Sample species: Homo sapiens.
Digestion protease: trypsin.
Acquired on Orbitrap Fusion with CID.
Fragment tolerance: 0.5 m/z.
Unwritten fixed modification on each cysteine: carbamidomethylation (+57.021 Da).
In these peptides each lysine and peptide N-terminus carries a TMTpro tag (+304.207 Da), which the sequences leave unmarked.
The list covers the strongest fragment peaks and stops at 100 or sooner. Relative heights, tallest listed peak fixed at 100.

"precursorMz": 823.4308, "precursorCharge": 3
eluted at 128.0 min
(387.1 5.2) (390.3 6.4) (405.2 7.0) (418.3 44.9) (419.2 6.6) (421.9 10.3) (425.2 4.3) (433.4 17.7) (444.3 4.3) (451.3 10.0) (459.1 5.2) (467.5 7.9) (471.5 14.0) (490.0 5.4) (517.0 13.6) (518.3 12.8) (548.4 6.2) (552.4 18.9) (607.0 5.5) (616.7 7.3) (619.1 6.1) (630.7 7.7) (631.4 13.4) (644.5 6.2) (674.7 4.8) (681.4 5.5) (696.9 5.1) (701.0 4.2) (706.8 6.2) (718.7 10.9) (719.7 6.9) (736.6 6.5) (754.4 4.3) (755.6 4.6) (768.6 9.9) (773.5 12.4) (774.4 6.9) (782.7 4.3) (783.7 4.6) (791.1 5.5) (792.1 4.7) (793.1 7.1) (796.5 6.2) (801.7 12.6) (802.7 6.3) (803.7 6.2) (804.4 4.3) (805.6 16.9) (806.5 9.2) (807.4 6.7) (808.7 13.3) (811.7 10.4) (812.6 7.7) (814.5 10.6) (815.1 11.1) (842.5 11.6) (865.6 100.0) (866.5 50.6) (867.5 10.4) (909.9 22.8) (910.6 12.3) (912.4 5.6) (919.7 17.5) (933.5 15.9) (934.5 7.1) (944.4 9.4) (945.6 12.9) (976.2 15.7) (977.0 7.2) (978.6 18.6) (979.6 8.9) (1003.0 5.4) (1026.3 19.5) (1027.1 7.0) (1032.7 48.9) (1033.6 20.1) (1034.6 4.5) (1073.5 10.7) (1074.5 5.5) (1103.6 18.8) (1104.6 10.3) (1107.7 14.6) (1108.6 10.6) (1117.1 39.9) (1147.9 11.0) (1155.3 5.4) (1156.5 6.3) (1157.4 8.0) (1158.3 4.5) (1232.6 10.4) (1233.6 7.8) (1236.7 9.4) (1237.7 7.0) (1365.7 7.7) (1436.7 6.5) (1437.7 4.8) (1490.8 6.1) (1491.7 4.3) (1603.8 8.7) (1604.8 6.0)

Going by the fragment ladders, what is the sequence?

The precursor sits at m/z 823.4308 with charge 3+, so the neutral mass is 2467.271 Da.

y ladder (C-terminus first), start = water + proton (19.018):
y 405.2: +386.2 = residues not identified by this step
y 518.3: +113.1 = L/I
y 631.4: +113.1 = L/I
y 865.6: +234.2 = possibly A + Y, or F + S, or H + P, or M(+15.99) + S (order not shown)
y 978.6: +113.0 = L/I
y 1107.7: +129.1 = E
y 1236.7: +129.0 = E
y 1365.7: +129.0 = E
y 1436.7: +71.0 = A
Intact peptide (MH+) less the final y ion: 1031.6 = residues not identified by this step

In the b series, reading runs from the N-terminus and begins at a proton (1.007):
b1 418.3: +417.3 = L/I with the terminal +304.21
b3 644.5: +226.2 = possibly E + P, or L/I + L/I (order not shown)
b4 773.5: +129.0 = E
b5 933.5: +160.0 = C(+57.02)
b7 1103.6: +170.1 = possibly A + V, or G + L/I (order not shown)
b8 1232.6: +129.0 = E
b10 1490.8: +258.2 = possibly E + E
b11 1603.8: +113.0 = L/I

Given the precursor mass, the b ion at 933.5 and the y ion at 1436.7 break bonds that are 99.1 apart: V

These singly charged ions give only part of the sequence: L[226.2 Da]ECVAEEEL[234.2 Da]LL[386.2 Da]. L is written for L/I.

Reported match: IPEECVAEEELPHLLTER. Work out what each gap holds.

226.2 Da is PE, whose residues add up to 226.095.
234.2 Da is PH, whose residues add up to 234.112.
386.2 Da is TER, whose residues add up to 386.191.
The peptide's calculated mass is 2467.259 Da.

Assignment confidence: high
Annotated peaks: [(390.3, "a1"), (405.2, "y3"), (418.3, "b1"), (419.2, "b1 M+1"), (433.4, "y7(2+)"), (517.0, "b6(2+)"), (518.3, "y4"), (552.4, "b7(2+)"), (619.1, "y10(2+)"), (631.4, "y5"), (644.5, "b3"), (681.4, "b9(2+)"), (718.7, "y12(2+)"), (755.6, "b4-H2O"), (768.6, "y6 or y13(2+)"), (773.5, "b4"), (774.4, "b4 M+1"), (865.6, "y7"), (866.5, "y7 M+1"), (910.6, "b13-H2O(2+)"), (919.7, "b13(2+)"), (933.5, "b5"), (934.5, "b5 M+1"), (976.2, "b14(2+)"), (978.6, "y8"), (979.6, "y8 M+1"), (1026.3, "y17(2+)"), (1032.7, "b15(2+) or b6"), (1103.6, "b7"), (1104.6, "b7 M+1"), (1107.7, "y9"), (1108.6, "y9 M+1"), (1147.9, "b17(2+)"), (1232.6, "b8"), (1233.6, "b8 M+1"), (1236.7, "y10"), (1237.7, "y10 M+1"), (1365.7, "y11"), (1436.7, "y12"), (1437.7, "y12 M+1"), (1490.8, "b10"), (1491.7, "b10 M+1"), (1603.8, "b11"), (1604.8, "b11 M+1")]